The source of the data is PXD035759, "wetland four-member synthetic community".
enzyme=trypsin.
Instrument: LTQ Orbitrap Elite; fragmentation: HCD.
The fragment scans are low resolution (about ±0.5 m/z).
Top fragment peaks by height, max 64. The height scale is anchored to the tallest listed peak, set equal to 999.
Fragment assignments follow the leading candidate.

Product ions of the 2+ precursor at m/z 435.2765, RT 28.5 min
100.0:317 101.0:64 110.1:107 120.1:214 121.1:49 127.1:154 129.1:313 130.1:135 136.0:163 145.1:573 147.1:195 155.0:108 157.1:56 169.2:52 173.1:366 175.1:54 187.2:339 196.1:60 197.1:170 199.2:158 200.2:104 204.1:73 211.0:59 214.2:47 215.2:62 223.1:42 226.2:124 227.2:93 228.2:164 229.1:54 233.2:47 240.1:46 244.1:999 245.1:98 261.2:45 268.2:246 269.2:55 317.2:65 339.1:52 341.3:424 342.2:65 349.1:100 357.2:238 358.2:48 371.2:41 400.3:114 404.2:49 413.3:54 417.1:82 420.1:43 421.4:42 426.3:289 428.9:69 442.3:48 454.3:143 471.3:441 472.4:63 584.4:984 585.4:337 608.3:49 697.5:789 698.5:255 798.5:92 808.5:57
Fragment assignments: y1 147.1, y2 244.1, y3 357.2, y4 471.3, y5 584.4, y6 697.5, y6²⁺ 349.1, y7 798.5, b2 173.1, y1-H2O 129.1, y2-H2O 226.2, y4-NH3 454.3, b2-H2O 155.0, b3-H2O 268.2, b6-H2O 608.3, a2 145.1, precursor-H2O²⁺ 426.3, y3 isotope 358.2, y4 isotope 472.4, y5 isotope 585.4, y6 isotope 698.5
Candidate peptides:
1. ATILNLPK 99%
PTMs: none
Molecular formula: C40H72N10O11
Monoisotopic mass: 868.5382 Da
Mass error: +0.3 ppm
Intensity explained: 61%
Bond coverage: 7 of 7
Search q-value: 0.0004
Order taken from the database: none